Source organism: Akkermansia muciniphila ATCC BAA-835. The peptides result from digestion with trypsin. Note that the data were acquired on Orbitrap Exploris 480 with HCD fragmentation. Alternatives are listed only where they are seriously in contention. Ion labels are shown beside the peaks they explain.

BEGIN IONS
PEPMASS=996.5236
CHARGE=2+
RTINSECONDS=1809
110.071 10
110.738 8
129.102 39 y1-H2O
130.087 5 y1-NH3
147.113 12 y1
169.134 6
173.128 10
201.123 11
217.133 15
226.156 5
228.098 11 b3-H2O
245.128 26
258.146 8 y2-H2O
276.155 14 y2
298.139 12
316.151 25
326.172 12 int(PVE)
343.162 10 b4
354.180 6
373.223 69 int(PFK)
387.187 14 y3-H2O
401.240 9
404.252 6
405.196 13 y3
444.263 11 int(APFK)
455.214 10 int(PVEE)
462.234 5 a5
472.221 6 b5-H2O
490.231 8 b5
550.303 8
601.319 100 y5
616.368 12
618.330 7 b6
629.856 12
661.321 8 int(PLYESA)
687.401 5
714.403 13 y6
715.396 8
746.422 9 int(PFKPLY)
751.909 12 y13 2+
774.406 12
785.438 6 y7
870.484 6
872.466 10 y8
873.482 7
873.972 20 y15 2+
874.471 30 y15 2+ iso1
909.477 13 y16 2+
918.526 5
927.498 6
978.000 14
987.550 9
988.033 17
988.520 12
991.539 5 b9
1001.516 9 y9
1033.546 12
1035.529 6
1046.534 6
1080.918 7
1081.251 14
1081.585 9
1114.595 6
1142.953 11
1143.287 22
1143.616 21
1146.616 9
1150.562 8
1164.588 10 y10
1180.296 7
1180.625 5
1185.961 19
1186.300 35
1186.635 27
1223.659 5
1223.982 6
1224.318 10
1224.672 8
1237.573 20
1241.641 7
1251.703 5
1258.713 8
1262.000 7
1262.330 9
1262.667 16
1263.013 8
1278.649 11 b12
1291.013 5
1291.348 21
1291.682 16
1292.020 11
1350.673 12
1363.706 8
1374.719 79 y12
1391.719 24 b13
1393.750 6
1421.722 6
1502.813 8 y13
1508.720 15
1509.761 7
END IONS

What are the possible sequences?
SSAPFKPLYESALPVEEK
Posterior probability: 99%

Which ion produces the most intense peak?
mz=601.319; ion=y5; description=the last 5 residues (PVEEK), charge 1+

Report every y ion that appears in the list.
y1, y2, y3, y5, y6, y7, y8, y9, y10, y12, y13, y15 and y16.